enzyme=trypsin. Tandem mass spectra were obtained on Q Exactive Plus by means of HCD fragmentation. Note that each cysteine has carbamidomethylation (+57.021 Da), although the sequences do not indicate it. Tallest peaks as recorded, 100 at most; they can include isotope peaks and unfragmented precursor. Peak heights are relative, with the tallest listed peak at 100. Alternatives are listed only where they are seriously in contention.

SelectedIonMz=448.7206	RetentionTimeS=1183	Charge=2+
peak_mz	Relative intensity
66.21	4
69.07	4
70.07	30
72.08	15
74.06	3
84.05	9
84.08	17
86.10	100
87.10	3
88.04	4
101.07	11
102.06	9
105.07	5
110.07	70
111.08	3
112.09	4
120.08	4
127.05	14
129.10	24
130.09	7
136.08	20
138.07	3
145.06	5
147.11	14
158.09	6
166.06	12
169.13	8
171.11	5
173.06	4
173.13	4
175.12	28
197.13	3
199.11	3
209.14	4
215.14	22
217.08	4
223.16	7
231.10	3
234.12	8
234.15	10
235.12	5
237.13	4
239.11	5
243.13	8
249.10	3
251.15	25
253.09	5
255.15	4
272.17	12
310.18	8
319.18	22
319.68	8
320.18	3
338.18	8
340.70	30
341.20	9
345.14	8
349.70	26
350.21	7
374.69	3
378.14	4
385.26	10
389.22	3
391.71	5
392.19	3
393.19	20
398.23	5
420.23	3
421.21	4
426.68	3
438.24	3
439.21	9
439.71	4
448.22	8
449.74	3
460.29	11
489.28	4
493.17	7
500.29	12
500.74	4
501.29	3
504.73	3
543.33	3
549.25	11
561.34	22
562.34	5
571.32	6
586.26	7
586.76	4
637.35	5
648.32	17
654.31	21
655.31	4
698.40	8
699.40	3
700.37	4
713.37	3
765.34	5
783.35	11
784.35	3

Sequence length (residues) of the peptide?
It has 7 residues.

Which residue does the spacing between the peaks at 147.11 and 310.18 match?
Spacing 163.07 -> tyrosine (Y), residue mass 163.06.

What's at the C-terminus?
That is lysine (K).

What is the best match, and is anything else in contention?
1) IESEQYK	almost certain

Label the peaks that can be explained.
86.10: imm. L/I
129.10: y1-18
215.14: a2
654.31: y5
136.08: imm. Y
84.08: imm. K-17
147.11: y1
783.35: y6
101.07: imm. Q
84.05: imm. E-18
102.06: imm. E
310.18: y2
243.13: b2
345.14: internal-SEQ
130.09: y1-17
765.34: y6-18
421.21: y3-17
655.31: y5 isotope
87.10: imm. L/I isotope
784.35: y6 isotope
420.23: y3-18
438.24: y3

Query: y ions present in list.
y1, y2, y3, y5 and y6.

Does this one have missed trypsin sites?
No site was missed.